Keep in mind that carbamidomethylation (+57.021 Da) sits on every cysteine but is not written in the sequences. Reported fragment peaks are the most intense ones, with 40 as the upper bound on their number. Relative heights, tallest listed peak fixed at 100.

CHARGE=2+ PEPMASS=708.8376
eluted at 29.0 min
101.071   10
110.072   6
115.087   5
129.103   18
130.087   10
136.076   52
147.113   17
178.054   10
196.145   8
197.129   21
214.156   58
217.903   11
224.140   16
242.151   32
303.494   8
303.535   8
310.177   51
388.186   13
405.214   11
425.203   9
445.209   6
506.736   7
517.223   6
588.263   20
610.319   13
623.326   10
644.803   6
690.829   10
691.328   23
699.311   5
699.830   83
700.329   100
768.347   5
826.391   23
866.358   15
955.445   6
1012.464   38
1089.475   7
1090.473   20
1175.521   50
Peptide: QLYGESEGKDYK
Match probability: 0.99
Mods: none
Formula: C62H93N15O23
Measured neutral mass: 1415.661 Da
Order not shown by the fragments: S6-E7, G8-K9
Fragment annotation: a1 = 101.071 | y1-H2O = 129.103 | y1-NH3 = 130.087 | Y immonium = 136.076 | y1 = 147.113 | a2 = 214.156 | b2-H2O = 224.140 | b2 = 242.151 | y2 = 310.177 | b3-NH3 = 388.186 | b3 = 405.214 | y3 = 425.203 | b4-NH3 = 445.209 | y9++ = 506.736 | y10++ = 588.263 | y5 = 610.319 | y11++ = 644.803 | p-H2O++ = 699.830 | p-NH3++ = 700.329 | y7 = 826.391 | y8 = 955.445 | y9 = 1012.464 | b10-H2O = 1089.475 | b10-NH3 = 1090.473 | y10 = 1175.521

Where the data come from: The sample analysed here came from Cohnella sp. Conditions of this sample: strain: 56 VKM B-36720; genome: JAZDQE000000000; material: culture supernatant (secretome); extract: in-gel tryptic digest. Digest: trypsin. Acquisition details: instrument Q Exactive HF, fragmentation HCD.